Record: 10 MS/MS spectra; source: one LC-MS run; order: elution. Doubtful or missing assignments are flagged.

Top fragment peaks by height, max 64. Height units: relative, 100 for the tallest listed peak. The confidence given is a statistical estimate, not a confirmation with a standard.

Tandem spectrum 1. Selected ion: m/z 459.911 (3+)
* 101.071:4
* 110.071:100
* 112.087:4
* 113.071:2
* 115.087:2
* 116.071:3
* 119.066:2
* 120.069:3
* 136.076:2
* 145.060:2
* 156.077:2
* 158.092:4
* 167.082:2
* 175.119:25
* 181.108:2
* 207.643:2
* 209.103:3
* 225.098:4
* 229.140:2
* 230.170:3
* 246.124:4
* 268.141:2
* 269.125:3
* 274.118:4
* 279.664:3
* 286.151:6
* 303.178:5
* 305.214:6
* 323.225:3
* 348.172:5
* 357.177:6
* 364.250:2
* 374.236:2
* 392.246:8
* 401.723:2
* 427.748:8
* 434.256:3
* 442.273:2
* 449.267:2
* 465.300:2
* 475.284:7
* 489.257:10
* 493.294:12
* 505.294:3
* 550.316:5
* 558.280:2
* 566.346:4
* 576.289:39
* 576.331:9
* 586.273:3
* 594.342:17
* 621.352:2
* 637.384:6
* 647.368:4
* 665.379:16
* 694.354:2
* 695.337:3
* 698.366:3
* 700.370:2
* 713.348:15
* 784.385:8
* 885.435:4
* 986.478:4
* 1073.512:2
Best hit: [TMTpro]-STTAHSWQR
Conf.: 0.99
Lower-ranked matches: -
Molecular formula: C53[13C]7H93N17[15N]2O18
Organism: Mus musculus
Residues whose order the peaks leave open: none
Marked peaks: Imm-H (110.071), y4 (576.289), y1 (175.119), b3 (594.342), b4 (665.379), y5 (713.348), b2 (493.294), y3 (489.257), b3-H2O (576.331), y6 (784.385), b1 (392.246), b2-H2O (475.284), cleaved tag (305.214), y2-NH3 (286.151), y5²⁺ (357.177), a4 (637.384), y5-H2O²⁺ (348.172), y2 (303.178), y1-NH3 (158.092), y8 (986.478), int. HS (225.098), a3 (566.346), Imm-R-NH3 (112.087), Imm-Q (101.071), int. SW-CO (246.124), y7 (885.435), int. SW (274.118), b4-H2O (647.368), y5-H2O (695.337), int. AH (209.103), int. AH-CO (181.108), b5²⁺ (401.723), a2 (465.300), a1 (364.250), y4-H2O (558.280)

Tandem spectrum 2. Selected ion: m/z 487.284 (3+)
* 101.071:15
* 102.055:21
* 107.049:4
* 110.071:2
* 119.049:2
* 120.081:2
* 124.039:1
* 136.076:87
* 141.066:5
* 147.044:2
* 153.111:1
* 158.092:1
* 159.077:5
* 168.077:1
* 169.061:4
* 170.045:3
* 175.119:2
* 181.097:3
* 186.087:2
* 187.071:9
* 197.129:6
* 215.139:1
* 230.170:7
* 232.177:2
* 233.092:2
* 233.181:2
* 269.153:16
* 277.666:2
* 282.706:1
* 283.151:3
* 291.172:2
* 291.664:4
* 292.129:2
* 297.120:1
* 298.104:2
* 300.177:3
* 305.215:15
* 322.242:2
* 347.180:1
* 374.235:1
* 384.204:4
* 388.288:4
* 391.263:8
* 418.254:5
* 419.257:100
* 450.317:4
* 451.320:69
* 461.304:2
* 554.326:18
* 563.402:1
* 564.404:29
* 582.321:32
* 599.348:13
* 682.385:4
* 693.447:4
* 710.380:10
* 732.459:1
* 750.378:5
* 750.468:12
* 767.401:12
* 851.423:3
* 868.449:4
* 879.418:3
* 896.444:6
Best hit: [TMTpro]-NYQGELK[TMTpro]
Conf.: 0.99
Lower-ranked matches: -
Molecular formula: C53[13C]14H108N12[15N]4O19
Organism: Mus musculus
Residues whose order the peaks leave open: none
Marked peaks: b1 (419.257), Imm-Y (136.076), y1 (451.320), b2 (582.321), y2 (564.404), Imm-E (102.055), a2 (554.326), Imm-Q (101.071), cleaved tag (305.215), y4 (750.468), b4 (767.401), b3 (710.380), int. GE (187.071), a1 (391.263), b5 (896.444), int. GE-CO (159.077), b4-NH3 (750.378), int. GE-H2O (169.061), a5 (868.449), a3 (682.385), y3 (693.447), b5-NH3 (879.418), int. YQ (292.129), int. QG (186.087), y2²⁺ (282.706), y4-H2O (732.459), int. QG-CO (158.092)

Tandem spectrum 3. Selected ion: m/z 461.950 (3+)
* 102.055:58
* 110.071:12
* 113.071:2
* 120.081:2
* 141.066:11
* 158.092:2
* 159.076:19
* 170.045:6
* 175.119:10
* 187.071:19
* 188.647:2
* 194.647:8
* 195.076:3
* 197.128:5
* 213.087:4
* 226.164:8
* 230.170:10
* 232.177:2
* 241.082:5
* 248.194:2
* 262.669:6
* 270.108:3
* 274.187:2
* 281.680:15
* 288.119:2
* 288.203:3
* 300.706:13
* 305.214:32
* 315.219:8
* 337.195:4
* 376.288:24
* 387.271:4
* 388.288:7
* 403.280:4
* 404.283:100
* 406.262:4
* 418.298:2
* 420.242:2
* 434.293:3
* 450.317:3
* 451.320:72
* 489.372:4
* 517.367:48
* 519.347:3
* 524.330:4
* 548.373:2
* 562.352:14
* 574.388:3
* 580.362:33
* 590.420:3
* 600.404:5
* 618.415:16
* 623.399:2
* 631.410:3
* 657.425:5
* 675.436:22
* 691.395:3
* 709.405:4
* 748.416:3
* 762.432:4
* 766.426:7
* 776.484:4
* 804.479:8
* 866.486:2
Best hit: [TMTpro]-VLTGEEK[TMTpro]
Conf.: 0.50
Lower-ranked matches: [TMTpro]-VITGEEK[TMTpro] (0.50)
These differ only by I and L, which have the same mass.
Marked peaks under the best match: b1 (404.283), y1 (451.320), Imm-E (102.055), b2 (517.367), y2 (580.362), cleaved tag (305.214), a1 (376.288), b4 (675.436), int. GE (187.071), int. TG (159.076), b3 (618.415), y2-H2O²⁺ (281.680), y2-H2O (562.352), int. TG-H2O (141.066), y1²⁺ (226.164), b5 (804.479), y4 (766.426), b3-H2O (600.404), b4-H2O (657.425), a2 (489.372), a5 (776.484), y3 (709.405), y1-NH3 (434.293), y4-H2O (748.416), y3-H2O (691.395), a3 (590.420), int. TGE-H2O (270.108), int. TGE (288.119)

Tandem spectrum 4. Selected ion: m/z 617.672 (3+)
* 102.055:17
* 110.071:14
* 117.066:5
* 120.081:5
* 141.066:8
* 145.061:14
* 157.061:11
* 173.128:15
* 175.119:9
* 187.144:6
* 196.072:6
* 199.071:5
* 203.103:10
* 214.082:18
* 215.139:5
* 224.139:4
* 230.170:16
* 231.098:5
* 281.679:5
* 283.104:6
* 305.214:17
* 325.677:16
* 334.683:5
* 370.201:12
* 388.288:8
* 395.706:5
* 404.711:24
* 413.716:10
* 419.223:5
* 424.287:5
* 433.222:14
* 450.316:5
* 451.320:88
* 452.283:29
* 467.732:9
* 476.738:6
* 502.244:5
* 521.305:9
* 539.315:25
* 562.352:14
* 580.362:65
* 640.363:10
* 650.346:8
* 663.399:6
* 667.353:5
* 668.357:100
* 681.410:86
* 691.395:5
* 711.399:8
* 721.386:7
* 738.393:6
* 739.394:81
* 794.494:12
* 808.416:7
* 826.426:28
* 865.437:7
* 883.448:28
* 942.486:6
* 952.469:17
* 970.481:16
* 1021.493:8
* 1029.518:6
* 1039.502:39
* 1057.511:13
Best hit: [TMTpro]-FSEASGSSLTEK[TMTpro]
Conf.: 0.99
Lower-ranked matches: -
Molecular formula: C68[13C]14H133N15[15N]4O28
Organism: Mus musculus
Residues whose order the peaks leave open: none
Marked peaks: b3 (668.357), y1 (451.320), y3 (681.410), b4 (739.394), y2 (580.362), b8-H2O (1039.502), b1 (452.283), b5 (826.426), b6 (883.448), b2 (539.315), Imm-E (102.055), cleaved tag (305.214), b7-H2O (952.469), b7 (970.481), int. SG (145.061), y2-H2O (562.352), b8 (1057.511), y4 (794.494), int. TE-CO (203.103), a3 (640.363), b2-H2O (521.305), b3-H2O (650.346), a4 (711.399), b4-H2O (721.386), b6-H2O (865.437), b5-H2O (808.416), a7 (942.486), a8 (1029.518), y3-H2O (663.399), int. LT-CO (187.144), a1 (424.287), int. LT (215.139), y2-H2O²⁺ (281.679), Imm-F (120.081), int. SG-CO (117.066), int. TE (231.098)

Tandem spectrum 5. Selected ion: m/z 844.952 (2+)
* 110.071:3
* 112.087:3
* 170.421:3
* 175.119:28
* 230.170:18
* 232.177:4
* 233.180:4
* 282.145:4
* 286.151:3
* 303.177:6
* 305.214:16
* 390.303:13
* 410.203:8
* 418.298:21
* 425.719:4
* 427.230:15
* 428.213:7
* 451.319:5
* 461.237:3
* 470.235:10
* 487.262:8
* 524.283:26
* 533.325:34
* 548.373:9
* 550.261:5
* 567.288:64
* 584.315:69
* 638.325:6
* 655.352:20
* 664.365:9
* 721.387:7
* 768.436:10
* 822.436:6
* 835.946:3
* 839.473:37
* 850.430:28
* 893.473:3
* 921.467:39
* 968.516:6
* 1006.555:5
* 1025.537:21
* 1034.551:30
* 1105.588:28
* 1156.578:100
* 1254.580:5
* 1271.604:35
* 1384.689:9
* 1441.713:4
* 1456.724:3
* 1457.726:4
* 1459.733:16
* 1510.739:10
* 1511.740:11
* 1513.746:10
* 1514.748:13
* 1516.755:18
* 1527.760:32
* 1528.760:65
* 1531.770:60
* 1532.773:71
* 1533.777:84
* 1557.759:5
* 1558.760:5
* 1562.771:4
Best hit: [TMTpro]-LDMGEALAPPSQR
Conf.: 0.99
Lower-ranked matches: -
Molecular formula: C66[13C]7H122N18[15N]2O23S
Organism: Mus musculus
Residues whose order the peaks leave open: P10-S11
Marked peaks: y11 (1156.578), y5 (584.315), y5-NH3 (567.288), b6 (921.467), y8 (839.473), y12 (1271.604), b2 (533.325), b7 (1034.551), b8 (1105.588), y1 (175.119), b5 (850.430), y10 (1025.537), b1 (418.298), y6 (655.352), cleaved tag (305.214), a1 (390.303), y7 (768.436), y4-NH3 (470.235), b3 (664.365), y4 (487.262), int. PPSQ (410.203), b4 (721.387), y9 (968.516), y2 (303.177), y6-NH3 (638.325), a5 (822.436), a7 (1006.555), y12-NH3 (1254.580), int. PPS (282.145), a6 (893.473), y2-NH3 (286.151), Imm-R-NH3 (112.087), prec-H2O²⁺ (835.946)

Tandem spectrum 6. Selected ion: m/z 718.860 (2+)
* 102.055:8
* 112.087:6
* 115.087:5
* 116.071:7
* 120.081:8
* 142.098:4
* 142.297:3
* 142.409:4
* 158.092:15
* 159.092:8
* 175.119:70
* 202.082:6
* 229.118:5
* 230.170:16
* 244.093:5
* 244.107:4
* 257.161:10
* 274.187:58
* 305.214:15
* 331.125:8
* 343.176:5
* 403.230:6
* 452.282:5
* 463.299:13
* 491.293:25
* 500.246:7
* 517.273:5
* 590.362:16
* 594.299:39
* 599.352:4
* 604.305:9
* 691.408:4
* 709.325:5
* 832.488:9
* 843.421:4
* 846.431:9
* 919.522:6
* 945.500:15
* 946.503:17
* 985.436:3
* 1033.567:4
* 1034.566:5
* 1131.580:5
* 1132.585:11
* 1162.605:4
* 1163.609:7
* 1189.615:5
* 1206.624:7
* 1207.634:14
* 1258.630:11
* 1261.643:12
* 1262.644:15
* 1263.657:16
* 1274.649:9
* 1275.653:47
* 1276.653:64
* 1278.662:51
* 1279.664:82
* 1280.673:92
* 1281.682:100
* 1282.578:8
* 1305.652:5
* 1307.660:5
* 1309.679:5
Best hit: [TMTpro]-FFEDGQSFR
Conf.: 0.90
Lower-ranked matches: -
Molecular formula: C60[13C]7H94N14[15N]2O19
Organism: Mus musculus
Residues whose order the peaks leave open: G5-F8
Marked peaks: y1 (175.119), y5 (594.299), cleaved tag (305.214), y1-NH3 (158.092), Imm-E (102.055), Imm-F (120.081), Imm-R-NH3 (112.087), y6 (709.325), b1 (452.282), b4 (843.421), b2 (599.352), y8 (985.436)

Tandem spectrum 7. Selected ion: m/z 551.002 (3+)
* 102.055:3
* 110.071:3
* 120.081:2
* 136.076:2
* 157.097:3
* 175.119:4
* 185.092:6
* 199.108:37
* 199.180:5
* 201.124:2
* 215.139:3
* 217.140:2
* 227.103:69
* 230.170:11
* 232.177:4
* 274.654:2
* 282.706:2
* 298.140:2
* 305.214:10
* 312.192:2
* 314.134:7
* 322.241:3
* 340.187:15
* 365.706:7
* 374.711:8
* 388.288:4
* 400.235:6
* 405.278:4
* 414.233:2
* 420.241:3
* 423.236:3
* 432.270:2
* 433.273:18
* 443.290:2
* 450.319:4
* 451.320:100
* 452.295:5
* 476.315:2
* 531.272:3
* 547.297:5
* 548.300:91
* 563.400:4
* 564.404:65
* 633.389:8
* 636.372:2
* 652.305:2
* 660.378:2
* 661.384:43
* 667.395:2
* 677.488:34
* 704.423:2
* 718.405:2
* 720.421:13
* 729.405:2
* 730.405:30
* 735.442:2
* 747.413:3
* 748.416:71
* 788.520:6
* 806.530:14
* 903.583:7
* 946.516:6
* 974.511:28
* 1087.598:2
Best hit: [TMTpro]-QDLSPELLK[TMTpro]
Conf.: 0.99
Lower-ranked matches: -
Molecular formula: C62[13C]14H129N13[15N]4O22
Organism: Mus musculus
Residues whose order the peaks leave open: none
Marked peaks: y1 (451.320), b2 (548.300), b4 (748.416), int. PE (227.103), y2 (564.404), b3 (661.384), int. PE-CO (199.108), y3 (677.488), b4-H2O (730.405), b6 (974.511), b1 (433.273), int. PEL (340.187), y4 (806.530), a4 (720.421), cleaved tag (305.214), a3 (633.389), int. SPE (314.134), y5 (903.583), int. SP (185.092), a6 (946.516), y4-H2O (788.520), y5²⁺ (452.295), a1 (405.278), Imm-E (102.055), int. SP-CO (157.097), b2-NH3 (531.272), b7 (1087.598), int. LS (201.124), y2²⁺ (282.706), y5-H2O²⁺ (443.290)

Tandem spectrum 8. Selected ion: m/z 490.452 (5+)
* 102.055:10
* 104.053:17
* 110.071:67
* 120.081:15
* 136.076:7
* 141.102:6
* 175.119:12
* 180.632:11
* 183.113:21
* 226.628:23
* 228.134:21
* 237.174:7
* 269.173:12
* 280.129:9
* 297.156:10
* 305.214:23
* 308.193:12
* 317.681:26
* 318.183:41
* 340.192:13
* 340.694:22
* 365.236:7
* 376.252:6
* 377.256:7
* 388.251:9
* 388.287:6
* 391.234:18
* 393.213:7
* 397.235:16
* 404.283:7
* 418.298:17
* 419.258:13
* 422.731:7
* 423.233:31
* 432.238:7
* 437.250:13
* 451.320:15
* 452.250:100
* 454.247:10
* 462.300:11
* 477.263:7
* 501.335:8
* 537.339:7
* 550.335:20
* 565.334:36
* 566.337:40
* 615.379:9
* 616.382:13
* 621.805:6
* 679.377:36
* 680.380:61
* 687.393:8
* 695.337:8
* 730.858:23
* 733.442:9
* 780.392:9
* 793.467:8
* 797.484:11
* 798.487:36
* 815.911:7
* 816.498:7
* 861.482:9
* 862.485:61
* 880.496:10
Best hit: [TMTpro]-DGHLDRDEFAVAMHLVYR
Conf.: 0.99
Lower-ranked matches: -
Molecular formula: C102[13C]7H167N29[15N]2O31S
Organism: Mus musculus
Residues whose order the peaks leave open: D1-G2, H3-E8, V16-Y17
Marked peaks: Imm-H (110.071), cleaved tag (305.214), b10²⁺ (730.858), y4 (550.335), Imm-M (104.053), Imm-F (120.081), y3 (437.250), y1 (175.119), Imm-E (102.055), b11²⁺ (780.392), b9²⁺ (695.337), y5 (687.393), b12²⁺ (815.911), b2 (477.263), Imm-Y (136.076), b8²⁺ (621.805)

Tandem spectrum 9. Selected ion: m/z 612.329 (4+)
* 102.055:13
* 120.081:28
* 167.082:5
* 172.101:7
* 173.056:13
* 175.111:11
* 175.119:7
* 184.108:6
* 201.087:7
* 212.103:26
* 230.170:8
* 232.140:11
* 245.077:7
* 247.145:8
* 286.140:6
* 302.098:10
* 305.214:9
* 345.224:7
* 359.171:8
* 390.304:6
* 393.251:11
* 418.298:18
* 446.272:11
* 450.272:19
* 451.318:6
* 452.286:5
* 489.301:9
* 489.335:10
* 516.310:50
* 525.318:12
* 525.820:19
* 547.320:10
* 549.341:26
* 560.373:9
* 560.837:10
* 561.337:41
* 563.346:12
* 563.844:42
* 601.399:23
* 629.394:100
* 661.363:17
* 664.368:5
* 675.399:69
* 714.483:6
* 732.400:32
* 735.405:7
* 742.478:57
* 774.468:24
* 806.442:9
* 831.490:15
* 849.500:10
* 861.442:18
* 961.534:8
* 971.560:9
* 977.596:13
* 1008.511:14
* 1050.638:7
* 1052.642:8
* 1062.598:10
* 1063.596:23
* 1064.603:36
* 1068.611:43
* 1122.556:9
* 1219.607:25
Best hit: [TMTpro]-PGGLLLGDEAPNFEANTTIGR
Conf.: 0.99
Lower-ranked matches: -
Molecular formula: C101[13C]7H173N27[15N]2O35
Organism: Mus musculus
Residues whose order the peaks leave open: P1-G3, L6-A10
Marked peaks: b4 (629.394), b5 (742.478), b3 (516.310), y7 (732.400), Imm-F (120.081), y11 (1219.607), a4 (601.399), y8 (861.442), y6 (661.363), y9 (1008.511), Imm-E (102.055), y4 (446.272), y2 (232.140), int. GDE (302.098), y5 (547.320), cleaved tag (305.214), y10 (1122.556), int. PNF (359.171), y3 (345.224), y1 (175.119), a5 (714.483), int. LGD (286.140)

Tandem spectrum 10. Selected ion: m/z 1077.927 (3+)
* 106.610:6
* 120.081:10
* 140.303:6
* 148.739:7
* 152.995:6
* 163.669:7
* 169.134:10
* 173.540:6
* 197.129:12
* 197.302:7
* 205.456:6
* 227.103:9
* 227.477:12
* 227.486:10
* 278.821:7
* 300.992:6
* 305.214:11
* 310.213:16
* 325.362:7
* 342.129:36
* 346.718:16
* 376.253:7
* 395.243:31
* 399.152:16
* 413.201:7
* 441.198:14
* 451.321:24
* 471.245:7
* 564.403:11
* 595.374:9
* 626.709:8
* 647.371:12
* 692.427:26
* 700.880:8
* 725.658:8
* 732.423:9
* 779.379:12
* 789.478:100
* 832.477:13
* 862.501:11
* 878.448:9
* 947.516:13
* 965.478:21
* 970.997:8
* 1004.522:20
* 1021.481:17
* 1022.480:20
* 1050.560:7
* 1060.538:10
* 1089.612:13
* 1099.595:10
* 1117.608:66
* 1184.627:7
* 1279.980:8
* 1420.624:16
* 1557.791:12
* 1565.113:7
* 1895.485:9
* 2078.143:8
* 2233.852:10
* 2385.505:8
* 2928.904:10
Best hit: [TMTpro]-AEVLDDGLPEDVLFGNLDLLPPSGK[TMTpro]
Conf.: 0.90
Lower-ranked matches: -
Molecular formula: C134[13C]14H237N29[15N]4O46
Organism: Mus musculus
Residues whose order the peaks leave open: E2-D5, D6-G7, P9-V12, L13-L20, S23-G24
Marked peaks: y5 (789.478), b8 (1117.608), int. PED (342.129), y5²⁺ (395.243), y4 (692.427), y1 (451.321), b7 (1004.522), y4²⁺ (346.718), int. PEDV (441.198), a8 (1089.612), b5 (832.477), b12 (1557.791), cleaved tag (305.214), Imm-F (120.081), b8-H2O (1099.595), int. PE (227.103), y3 (595.374), b1 (376.253)

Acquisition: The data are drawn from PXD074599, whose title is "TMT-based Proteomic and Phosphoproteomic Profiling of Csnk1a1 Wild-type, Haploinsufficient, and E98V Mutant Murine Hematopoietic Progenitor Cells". The sample material stems from Mus musculus. The study profiles the proteome and phosphoproteome of murine hematopoietic progenitor cells carrying different Csnk1a1 genotypes: wild type, heterozygous floxed, Cre-excised haploinsufficient (modelling del(5q) MDS) and the E98V point mutant. All genotypes were multiplexed with TMTpro 16-plex labelling, and the pooled peptides were high-pH fractionated, with phosphopeptides enriched for the phosphoproteome. Experimental condition: material: hematopoietic progenitor cells; extract: total proteome; mixed genotypes: Csnk1a1 wild type, heterozygous floxed, haploinsufficient, E98V mutant; fraction: 28. The proteins were cleaved with trypsin. Instrument: Orbitrap Exploris 480, HCD.